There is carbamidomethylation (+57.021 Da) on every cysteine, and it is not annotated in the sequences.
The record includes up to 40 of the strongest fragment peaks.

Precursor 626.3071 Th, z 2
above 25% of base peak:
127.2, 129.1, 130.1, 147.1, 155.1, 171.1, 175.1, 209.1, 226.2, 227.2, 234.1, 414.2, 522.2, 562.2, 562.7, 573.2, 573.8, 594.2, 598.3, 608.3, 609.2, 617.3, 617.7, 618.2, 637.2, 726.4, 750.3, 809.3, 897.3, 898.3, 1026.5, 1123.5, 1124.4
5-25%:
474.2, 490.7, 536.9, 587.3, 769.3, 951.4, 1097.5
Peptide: KPEFIN(deam)CQSK [high, 95%]
Modified residues: deamidation on N6
Monoisotopic mass: 1250.5965 Da
Error: +2.5 ppm
Bonds covered: 8 of 9
Peak annotations:
- 129.1: y1-H2O
- 147.1: y1
- 209.1: b2-NH3
- 226.2: b2
- 234.1: y2
- 474.2: a4
- 522.2: y4
- 562.2: y9++
- 587.3: a5
- 598.3: b5-NH3
- 617.7: precursor-H2O++
- 637.2: y5
- 750.3: y6
- 897.3: y7
- 1026.5: y8
- 1123.5: y9
- 1124.4: y9 isotope

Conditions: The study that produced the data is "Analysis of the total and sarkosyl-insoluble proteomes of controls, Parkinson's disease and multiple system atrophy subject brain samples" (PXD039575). The analysed material came from Homo sapiens. Recorded for this sample: material: post-mortem brain tissue. Protein cleavage by trypsin. Instrument used: Orbitrap Fusion Lumos. Fragmentation used: HCD. The fragment scans are low resolution (about ±0.5 m/z).